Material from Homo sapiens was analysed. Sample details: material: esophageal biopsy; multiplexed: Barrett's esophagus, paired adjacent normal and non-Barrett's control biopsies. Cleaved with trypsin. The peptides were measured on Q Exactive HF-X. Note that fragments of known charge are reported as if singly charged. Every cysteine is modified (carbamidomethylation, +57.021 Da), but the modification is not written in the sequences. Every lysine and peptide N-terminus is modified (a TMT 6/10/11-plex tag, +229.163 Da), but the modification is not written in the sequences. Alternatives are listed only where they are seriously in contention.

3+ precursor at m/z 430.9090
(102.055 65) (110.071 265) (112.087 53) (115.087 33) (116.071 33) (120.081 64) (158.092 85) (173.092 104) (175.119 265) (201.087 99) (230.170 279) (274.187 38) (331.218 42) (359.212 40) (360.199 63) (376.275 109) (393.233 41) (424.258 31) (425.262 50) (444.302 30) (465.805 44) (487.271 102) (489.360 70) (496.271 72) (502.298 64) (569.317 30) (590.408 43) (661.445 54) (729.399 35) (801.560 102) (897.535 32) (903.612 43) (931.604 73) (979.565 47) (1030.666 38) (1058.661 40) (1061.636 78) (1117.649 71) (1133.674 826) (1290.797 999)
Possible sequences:
- EQIEHLHR [98%]
Calculated monoisotopic mass: 1289.7043 Da
Error: +0.7 ppm
Bond coverage: 5 of 7
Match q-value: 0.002
Protein: Nesprin-2 (SYNE2, Q8WXH0)
Residues: 5889-5896
Taxon: Homo sapiens
Fragment matches:
y1: 175.119
y3: 425.262
b1: 359.212
b2: 487.271
b4: 729.399
y1-NH3: 158.092
a1: 331.218
imm E: 102.055
imm H: 110.071
imm R-NH3: 112.087
cleaved tag: 230.170